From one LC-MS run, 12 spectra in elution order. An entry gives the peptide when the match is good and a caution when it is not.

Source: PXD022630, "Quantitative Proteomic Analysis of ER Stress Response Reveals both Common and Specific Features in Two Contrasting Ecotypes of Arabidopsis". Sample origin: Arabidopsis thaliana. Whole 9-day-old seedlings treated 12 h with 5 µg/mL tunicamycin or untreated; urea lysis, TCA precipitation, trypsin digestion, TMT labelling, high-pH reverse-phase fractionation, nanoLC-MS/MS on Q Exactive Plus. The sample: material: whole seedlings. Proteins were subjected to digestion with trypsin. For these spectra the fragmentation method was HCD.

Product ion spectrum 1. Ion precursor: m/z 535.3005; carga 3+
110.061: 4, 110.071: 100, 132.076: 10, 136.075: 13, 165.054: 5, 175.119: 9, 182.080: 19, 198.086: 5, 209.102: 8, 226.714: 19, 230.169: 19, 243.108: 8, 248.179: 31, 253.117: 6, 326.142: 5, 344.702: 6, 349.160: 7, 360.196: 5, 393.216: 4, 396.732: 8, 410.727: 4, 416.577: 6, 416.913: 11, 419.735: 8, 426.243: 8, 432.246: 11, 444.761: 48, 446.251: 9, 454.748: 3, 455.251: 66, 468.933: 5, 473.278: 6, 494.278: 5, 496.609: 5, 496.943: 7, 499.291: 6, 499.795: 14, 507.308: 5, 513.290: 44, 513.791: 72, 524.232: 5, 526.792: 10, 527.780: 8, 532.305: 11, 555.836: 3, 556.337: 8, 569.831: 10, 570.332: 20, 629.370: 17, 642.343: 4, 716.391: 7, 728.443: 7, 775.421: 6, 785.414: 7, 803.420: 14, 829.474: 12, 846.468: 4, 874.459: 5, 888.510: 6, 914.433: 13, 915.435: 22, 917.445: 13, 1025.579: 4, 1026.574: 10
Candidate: [TMT6plex]-NSTPSSLRRSNR [uncertain]
Peaks accounted for:
110.061: 4 = n/a, 110.071: 100 = n/a, 132.076: 10 = n/a, 136.075: 13 = n/a, 165.054: 5 = n/a, 175.119: 9 = y1, 182.080: 19 = n/a, 198.086: 5 = n/a, 209.102: 8 = n/a, 226.714: 19 = n/a, 230.169: 19 = whole tag, 243.108: 8 = n/a, 248.179: 31 = n/a, 253.117: 6 = n/a, 326.142: 5 = n/a, 344.702: 6 = y5^2, 349.160: 7 = n/a, 360.196: 5 = n/a, 393.216: 4 = n/a, 396.732: 8 = n/a, 410.727: 4 = n/a, 416.577: 6 = n/a, 416.913: 11 = n/a, 419.735: 8 = n/a, 426.243: 8 = n/a, 432.246: 11 = n/a, 444.761: 48 = y7^2, 446.251: 9 = n/a, 454.748: 3 = n/a, 455.251: 66 = n/a, 468.933: 5 = n/a, 473.278: 6 = n/a, 494.278: 5 = n/a, 496.609: 5 = n/a, 496.943: 7 = n/a, 499.291: 6 = n/a, 499.795: 14 = n/a, 507.308: 5 = n/a, 513.290: 44 = n/a, 513.791: 72 = n/a, 524.232: 5 = n/a, 526.792: 10 = n/a, 527.780: 8 = b8-18^2, 532.305: 11 = b3, 555.836: 3 = n/a, 556.337: 8 = n/a, 569.831: 10 = n/a, 570.332: 20 = n/a, 629.370: 17 = b4, 642.343: 4 = n/a, 716.391: 7 = b5, 728.443: 7 = n/a, 775.421: 6 = a6, 785.414: 7 = b6-18, 803.420: 14 = b6, 829.474: 12 = n/a, 846.468: 4 = n/a, 874.459: 5 = n/a, 888.510: 6 = y7, 914.433: 13 = n/a, 915.435: 22 = n/a, 917.445: 13 = n/a, 1025.579: 4 = n/a, 1026.574: 10 = n/a

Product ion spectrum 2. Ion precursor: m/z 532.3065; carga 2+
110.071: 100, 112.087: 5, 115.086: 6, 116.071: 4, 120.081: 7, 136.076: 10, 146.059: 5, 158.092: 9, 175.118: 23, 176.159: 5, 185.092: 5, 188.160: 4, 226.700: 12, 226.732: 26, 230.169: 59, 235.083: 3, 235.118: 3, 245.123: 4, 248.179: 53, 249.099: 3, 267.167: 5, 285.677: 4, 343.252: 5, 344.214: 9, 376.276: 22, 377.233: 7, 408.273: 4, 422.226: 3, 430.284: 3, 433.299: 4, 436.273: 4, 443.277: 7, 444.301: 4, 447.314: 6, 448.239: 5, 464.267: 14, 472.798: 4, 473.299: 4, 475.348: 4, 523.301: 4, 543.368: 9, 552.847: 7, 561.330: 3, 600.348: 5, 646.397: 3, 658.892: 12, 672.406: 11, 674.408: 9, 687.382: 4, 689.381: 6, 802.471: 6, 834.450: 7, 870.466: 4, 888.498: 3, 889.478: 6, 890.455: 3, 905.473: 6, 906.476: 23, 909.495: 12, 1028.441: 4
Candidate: [TMT6plex]-FSPLQSR [probable]
Modified residues: a TMT 6/10/11-plex tag on the N-terminus | Molecular formula: C45[13C]4H79N12[15N]O13 | Cleavages seen: 6 of 6
Peaks accounted for:
110.071: 100 = n/a, 112.087: 5 = immonium R-17, 115.086: 6 = n/a, 116.071: 4 = n/a, 120.081: 7 = immonium F, 136.076: 10 = n/a, 146.059: 5 = n/a, 158.092: 9 = y1-17, 175.118: 23 = y1, 176.159: 5 = n/a, 185.092: 5 = n/a, 188.160: 4 = n/a, 226.700: 12 = n/a, 226.732: 26 = n/a, 230.169: 59 = whole tag, 235.083: 3 = n/a, 235.118: 3 = n/a, 245.123: 4 = y2-17, 248.179: 53 = n/a, 249.099: 3 = n/a, 267.167: 5 = n/a, 285.677: 4 = n/a, 343.252: 5 = n/a, 344.214: 9 = n/a, 376.276: 22 = n/a, 377.233: 7 = b1, 408.273: 4 = n/a, 422.226: 3 = n/a, 430.284: 3 = n/a, 433.299: 4 = n/a, 436.273: 4 = a2, 443.277: 7 = n/a, 444.301: 4 = n/a, 447.314: 6 = n/a, 448.239: 5 = n/a, 464.267: 14 = b2, 472.798: 4 = n/a, 473.299: 4 = n/a, 475.348: 4 = n/a, 523.301: 4 = prec-18^2, 543.368: 9 = n/a, 552.847: 7 = n/a, 561.330: 3 = b3, 600.348: 5 = y5, 646.397: 3 = n/a, 658.892: 12 = n/a, 672.406: 11 = n/a, 674.408: 9 = b4, 687.382: 4 = y6, 689.381: 6 = n/a, 802.471: 6 = b5, 834.450: 7 = n/a, 870.466: 4 = n/a, 888.498: 3 = n/a, 889.478: 6 = b6, 890.455: 3 = n/a, 905.473: 6 = n/a, 906.476: 23 = n/a, 909.495: 12 = n/a, 1028.441: 4 = n/a

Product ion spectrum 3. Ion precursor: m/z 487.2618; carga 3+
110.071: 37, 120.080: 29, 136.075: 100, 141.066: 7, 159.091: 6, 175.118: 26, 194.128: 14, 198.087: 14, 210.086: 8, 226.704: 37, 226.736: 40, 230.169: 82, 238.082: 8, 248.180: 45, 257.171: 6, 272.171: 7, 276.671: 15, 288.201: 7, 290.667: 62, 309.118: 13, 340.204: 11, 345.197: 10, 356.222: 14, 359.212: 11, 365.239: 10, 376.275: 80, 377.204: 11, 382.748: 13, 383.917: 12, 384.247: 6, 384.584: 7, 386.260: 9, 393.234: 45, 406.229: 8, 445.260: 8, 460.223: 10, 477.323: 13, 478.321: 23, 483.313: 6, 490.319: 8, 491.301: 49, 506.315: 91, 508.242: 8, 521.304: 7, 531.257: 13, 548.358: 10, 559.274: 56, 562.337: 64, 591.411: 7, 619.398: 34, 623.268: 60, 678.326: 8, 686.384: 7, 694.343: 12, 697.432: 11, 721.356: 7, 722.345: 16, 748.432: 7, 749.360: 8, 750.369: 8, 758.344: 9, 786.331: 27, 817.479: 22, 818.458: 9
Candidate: not identified

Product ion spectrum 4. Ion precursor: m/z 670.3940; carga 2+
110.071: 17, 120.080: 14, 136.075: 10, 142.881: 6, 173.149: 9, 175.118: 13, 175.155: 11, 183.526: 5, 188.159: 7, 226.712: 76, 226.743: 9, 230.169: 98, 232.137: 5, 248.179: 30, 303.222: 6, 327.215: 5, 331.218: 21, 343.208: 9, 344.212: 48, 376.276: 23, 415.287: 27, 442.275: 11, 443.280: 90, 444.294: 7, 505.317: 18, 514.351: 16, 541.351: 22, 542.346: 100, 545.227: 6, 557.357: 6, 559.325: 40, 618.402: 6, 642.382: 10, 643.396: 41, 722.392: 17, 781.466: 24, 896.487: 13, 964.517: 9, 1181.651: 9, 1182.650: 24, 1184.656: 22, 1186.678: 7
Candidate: [TMT6plex]-TIDYIEK[TMT6plex] [probable]
Modified residues: a TMT 6/10/11-plex tag on the N-terminus and a TMT 6/10/11-plex tag on K7 | Molecular formula: C56[13C]8H104N10[15N]2O18 | Cleavages seen: 6 of 6
Peaks accounted for:
110.071: 17 = n/a, 120.080: 14 = n/a, 136.075: 10 = immonium Y, 142.881: 6 = n/a, 173.149: 9 = n/a, 175.118: 13 = n/a, 175.155: 11 = n/a, 183.526: 5 = n/a, 188.159: 7 = n/a, 226.712: 76 = n/a, 226.743: 9 = n/a, 230.169: 98 = whole tag, 232.137: 5 = n/a, 248.179: 30 = n/a, 303.222: 6 = a1, 327.215: 5 = n/a, 331.218: 21 = b1, 343.208: 9 = n/a, 344.212: 48 = n/a, 376.276: 23 = y1, 415.287: 27 = n/a, 442.275: 11 = n/a, 443.280: 90 = n/a, 444.294: 7 = n/a, 505.317: 18 = y2, 514.351: 16 = n/a, 541.351: 22 = n/a, 542.346: 100 = n/a, 545.227: 6 = n/a, 557.357: 6 = n/a, 559.325: 40 = b3, 618.402: 6 = y3, 642.382: 10 = n/a, 643.396: 41 = n/a, 722.392: 17 = b4, 781.466: 24 = y4, 896.487: 13 = y5, 964.517: 9 = b6, 1181.651: 9 = n/a, 1182.650: 24 = n/a, 1184.656: 22 = n/a, 1186.678: 7 = n/a

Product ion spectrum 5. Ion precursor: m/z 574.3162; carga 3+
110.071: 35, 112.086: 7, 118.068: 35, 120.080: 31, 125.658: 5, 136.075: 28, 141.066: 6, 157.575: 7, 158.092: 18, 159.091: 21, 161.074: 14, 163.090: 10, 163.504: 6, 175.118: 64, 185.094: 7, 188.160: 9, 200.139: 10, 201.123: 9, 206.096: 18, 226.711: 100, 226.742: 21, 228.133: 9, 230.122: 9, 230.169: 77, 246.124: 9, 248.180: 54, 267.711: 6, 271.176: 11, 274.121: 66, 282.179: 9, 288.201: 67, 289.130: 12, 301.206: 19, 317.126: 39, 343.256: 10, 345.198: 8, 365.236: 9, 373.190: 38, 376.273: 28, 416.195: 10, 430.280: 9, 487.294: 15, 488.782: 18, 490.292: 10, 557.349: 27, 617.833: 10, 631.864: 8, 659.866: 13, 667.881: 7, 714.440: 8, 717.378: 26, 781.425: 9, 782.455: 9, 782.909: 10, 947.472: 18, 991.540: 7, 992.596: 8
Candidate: unknown

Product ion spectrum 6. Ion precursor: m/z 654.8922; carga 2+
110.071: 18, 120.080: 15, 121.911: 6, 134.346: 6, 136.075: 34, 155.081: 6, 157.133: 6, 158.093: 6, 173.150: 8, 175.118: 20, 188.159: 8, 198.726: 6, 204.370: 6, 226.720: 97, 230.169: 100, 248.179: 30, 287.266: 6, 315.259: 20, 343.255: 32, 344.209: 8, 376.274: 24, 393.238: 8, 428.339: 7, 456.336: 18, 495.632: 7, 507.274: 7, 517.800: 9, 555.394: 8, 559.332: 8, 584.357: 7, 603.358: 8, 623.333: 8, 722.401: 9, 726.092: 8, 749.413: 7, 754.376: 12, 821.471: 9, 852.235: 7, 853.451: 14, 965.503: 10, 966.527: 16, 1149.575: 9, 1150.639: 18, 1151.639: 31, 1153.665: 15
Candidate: [TMT6plex]-LIVMC[Carbamidomethyl]SK[TMT6plex] [probable]
Modified residues: a TMT 6/10/11-plex tag on the N-terminus, carbamidomethylation on C5 and a TMT 6/10/11-plex tag on K7 | Molecular formula: C52[13C]8H107N11[15N]2O14S2 | Cleavages seen: 5 of 6
Peaks accounted for:
110.071: 18 = n/a, 120.080: 15 = n/a, 121.911: 6 = n/a, 134.346: 6 = n/a, 136.075: 34 = n/a, 155.081: 6 = n/a, 157.133: 6 = n/a, 158.093: 6 = n/a, 173.150: 8 = n/a, 175.118: 20 = n/a, 188.159: 8 = n/a, 198.726: 6 = n/a, 204.370: 6 = n/a, 226.720: 97 = n/a, 230.169: 100 = whole tag, 248.179: 30 = n/a, 287.266: 6 = n/a, 315.259: 20 = a1, 343.255: 32 = b1, 344.209: 8 = n/a, 376.274: 24 = y1, 393.238: 8 = n/a, 428.339: 7 = a2, 456.336: 18 = b2, 495.632: 7 = n/a, 507.274: 7 = n/a, 517.800: 9 = n/a, 555.394: 8 = n/a, 559.332: 8 = n/a, 584.357: 7 = n/a, 603.358: 8 = n/a, 623.333: 8 = y3, 722.401: 9 = n/a, 726.092: 8 = n/a, 749.413: 7 = n/a, 754.376: 12 = y4, 821.471: 9 = n/a, 852.235: 7 = n/a, 853.451: 14 = y5, 965.503: 10 = n/a, 966.527: 16 = y6, 1149.575: 9 = n/a, 1150.639: 18 = n/a, 1151.639: 31 = n/a, 1153.665: 15 = n/a

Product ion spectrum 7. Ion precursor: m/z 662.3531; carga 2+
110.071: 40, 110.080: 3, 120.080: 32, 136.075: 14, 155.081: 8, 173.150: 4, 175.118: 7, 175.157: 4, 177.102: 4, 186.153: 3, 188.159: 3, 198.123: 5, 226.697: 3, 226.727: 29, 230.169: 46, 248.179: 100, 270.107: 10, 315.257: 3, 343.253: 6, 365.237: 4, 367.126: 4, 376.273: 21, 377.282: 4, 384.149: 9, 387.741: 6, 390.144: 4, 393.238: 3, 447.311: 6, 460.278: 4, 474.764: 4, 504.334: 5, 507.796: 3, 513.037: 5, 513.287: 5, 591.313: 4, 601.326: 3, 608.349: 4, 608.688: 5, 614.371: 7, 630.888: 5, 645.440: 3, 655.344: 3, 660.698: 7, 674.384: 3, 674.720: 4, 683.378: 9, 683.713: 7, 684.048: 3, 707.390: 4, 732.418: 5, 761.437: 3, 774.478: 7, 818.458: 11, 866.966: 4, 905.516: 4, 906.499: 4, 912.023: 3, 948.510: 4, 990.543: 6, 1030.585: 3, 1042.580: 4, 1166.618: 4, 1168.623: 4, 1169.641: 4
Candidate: none found

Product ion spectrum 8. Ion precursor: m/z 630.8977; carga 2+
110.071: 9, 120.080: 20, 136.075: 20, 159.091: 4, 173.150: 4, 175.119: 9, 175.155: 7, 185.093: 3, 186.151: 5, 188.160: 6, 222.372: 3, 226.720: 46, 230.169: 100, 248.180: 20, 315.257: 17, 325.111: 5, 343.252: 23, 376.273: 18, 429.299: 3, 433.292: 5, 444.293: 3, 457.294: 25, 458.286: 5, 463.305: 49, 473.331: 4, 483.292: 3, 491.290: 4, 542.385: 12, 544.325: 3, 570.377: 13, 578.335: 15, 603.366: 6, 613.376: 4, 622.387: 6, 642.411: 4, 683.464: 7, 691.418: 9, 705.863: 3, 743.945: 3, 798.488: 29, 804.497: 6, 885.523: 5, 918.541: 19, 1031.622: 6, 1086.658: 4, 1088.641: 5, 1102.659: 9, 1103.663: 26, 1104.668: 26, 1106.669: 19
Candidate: [TMT6plex]-INLLDSK[TMT6plex] [probable]
Modified residues: a TMT 6/10/11-plex tag on the N-terminus and a TMT 6/10/11-plex tag on K7 | Molecular formula: C51[13C]8H103N11[15N]2O16 | Cleavages seen: 6 of 6
Peaks accounted for:
110.071: 9 = n/a, 120.080: 20 = n/a, 136.075: 20 = n/a, 159.091: 4 = n/a, 173.150: 4 = n/a, 175.119: 9 = n/a, 175.155: 7 = n/a, 185.093: 3 = n/a, 186.151: 5 = n/a, 188.160: 6 = n/a, 222.372: 3 = n/a, 226.720: 46 = n/a, 230.169: 100 = whole tag, 248.180: 20 = n/a, 315.257: 17 = a1, 325.111: 5 = n/a, 343.252: 23 = b1, 376.273: 18 = y1, 429.299: 3 = a2, 433.292: 5 = n/a, 444.293: 3 = n/a, 457.294: 25 = b2, 458.286: 5 = n/a, 463.305: 49 = y2, 473.331: 4 = n/a, 483.292: 3 = n/a, 491.290: 4 = n/a, 542.385: 12 = a3, 544.325: 3 = n/a, 570.377: 13 = b3, 578.335: 15 = y3, 603.366: 6 = n/a, 613.376: 4 = n/a, 622.387: 6 = prec-17^2, 642.411: 4 = n/a, 683.464: 7 = b4, 691.418: 9 = y4, 705.863: 3 = n/a, 743.945: 3 = n/a, 798.488: 29 = b5, 804.497: 6 = y5, 885.523: 5 = b6, 918.541: 19 = y6, 1031.622: 6 = n/a, 1086.658: 4 = n/a, 1088.641: 5 = n/a, 1102.659: 9 = n/a, 1103.663: 26 = n/a, 1104.668: 26 = n/a, 1106.669: 19 = n/a

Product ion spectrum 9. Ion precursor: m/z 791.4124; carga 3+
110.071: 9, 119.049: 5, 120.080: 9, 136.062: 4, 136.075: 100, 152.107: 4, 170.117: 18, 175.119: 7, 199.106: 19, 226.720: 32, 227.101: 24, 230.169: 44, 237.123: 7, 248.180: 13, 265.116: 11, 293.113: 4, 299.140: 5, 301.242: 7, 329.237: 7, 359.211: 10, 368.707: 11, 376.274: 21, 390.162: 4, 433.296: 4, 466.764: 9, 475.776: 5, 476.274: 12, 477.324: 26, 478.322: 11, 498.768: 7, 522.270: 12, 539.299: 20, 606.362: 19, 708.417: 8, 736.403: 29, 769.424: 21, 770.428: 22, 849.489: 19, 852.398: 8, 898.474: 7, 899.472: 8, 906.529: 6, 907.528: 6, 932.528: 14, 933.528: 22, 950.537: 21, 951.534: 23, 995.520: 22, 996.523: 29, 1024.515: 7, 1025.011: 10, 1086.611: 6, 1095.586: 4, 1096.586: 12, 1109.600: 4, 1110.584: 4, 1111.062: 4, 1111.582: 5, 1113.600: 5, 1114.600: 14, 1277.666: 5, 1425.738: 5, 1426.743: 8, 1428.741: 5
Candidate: no reliable match

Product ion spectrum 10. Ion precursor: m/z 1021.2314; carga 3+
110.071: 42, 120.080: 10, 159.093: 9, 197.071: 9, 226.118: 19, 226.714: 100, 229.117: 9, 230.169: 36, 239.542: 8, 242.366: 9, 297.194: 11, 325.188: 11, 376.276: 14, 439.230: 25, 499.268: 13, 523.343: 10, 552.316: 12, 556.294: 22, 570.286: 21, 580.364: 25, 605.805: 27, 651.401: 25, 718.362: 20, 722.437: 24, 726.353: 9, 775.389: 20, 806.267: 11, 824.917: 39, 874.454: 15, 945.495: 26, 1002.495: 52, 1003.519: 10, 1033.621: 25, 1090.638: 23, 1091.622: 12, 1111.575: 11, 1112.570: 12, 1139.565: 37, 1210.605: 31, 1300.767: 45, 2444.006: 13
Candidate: none found

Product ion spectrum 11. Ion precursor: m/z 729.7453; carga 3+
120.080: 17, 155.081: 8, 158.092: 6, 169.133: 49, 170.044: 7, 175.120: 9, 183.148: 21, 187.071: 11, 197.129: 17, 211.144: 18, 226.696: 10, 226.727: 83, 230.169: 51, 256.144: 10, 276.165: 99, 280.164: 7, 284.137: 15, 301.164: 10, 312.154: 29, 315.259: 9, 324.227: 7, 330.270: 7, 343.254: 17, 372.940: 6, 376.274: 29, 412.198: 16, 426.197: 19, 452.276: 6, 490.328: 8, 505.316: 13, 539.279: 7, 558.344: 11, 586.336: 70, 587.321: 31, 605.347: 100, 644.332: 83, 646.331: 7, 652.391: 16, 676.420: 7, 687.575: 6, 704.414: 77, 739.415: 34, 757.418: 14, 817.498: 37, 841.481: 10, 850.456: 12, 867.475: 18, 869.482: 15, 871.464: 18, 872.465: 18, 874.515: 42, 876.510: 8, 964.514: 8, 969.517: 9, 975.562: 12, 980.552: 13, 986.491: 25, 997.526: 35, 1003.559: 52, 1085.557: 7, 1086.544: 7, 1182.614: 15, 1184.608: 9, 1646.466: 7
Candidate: [Acetyl]-GEK[TMT6plex]PWQPLLQSFEK[TMT6plex] [probable]
Modified residues: acetylation on the N-terminus, a TMT 6/10/11-plex tag on K3 and a TMT 6/10/11-plex tag on K14 | Molecular formula: C97[13C]8H161N21[15N]2O27 | Cleavages seen: 8 of 13
Peaks accounted for:
120.080: 17 = immonium F, 155.081: 8 = n/a, 158.092: 6 = n/a, 169.133: 49 = n/a, 170.044: 7 = n/a, 175.120: 9 = n/a, 183.148: 21 = n/a, 187.071: 11 = n/a, 197.129: 17 = n/a, 211.144: 18 = n/a, 226.696: 10 = n/a, 226.727: 83 = n/a, 230.169: 51 = whole tag, 256.144: 10 = n/a, 276.165: 99 = n/a, 280.164: 7 = n/a, 284.137: 15 = n/a, 301.164: 10 = n/a, 312.154: 29 = n/a, 315.259: 9 = n/a, 324.227: 7 = internal PLL, 330.270: 7 = n/a, 343.254: 17 = n/a, 372.940: 6 = n/a, 376.274: 29 = y1, 412.198: 16 = internal PWQ, 426.197: 19 = n/a, 452.276: 6 = n/a, 490.328: 8 = n/a, 505.316: 13 = y2, 539.279: 7 = b7-17^2, 558.344: 11 = a3, 586.336: 70 = b3, 587.321: 31 = n/a, 605.347: 100 = n/a, 644.332: 83 = n/a, 646.331: 7 = n/a, 652.391: 16 = y3, 676.420: 7 = n/a, 687.575: 6 = n/a, 704.414: 77 = n/a, 739.415: 34 = y4, 757.418: 14 = n/a, 817.498: 37 = n/a, 841.481: 10 = n/a, 850.456: 12 = y5-17, 867.475: 18 = y5, 869.482: 15 = n/a, 871.464: 18 = n/a, 872.465: 18 = n/a, 874.515: 42 = n/a, 876.510: 8 = n/a, 964.514: 8 = n/a, 969.517: 9 = n/a, 975.562: 12 = n/a, 980.552: 13 = y6, 986.491: 25 = n/a, 997.526: 35 = b6, 1003.559: 52 = n/a, 1085.557: 7 = n/a, 1086.544: 7 = n/a, 1182.614: 15 = n/a, 1184.608: 9 = n/a, 1646.466: 7 = n/a

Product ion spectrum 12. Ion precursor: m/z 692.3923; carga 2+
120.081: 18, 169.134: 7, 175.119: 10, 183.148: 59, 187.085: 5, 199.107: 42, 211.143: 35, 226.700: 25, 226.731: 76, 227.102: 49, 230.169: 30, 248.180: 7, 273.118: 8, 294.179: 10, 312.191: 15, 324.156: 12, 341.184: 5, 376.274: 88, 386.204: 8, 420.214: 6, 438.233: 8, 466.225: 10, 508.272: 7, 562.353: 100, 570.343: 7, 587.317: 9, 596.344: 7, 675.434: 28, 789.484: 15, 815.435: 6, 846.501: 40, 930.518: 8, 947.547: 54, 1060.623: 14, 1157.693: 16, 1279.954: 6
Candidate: no peptide assigned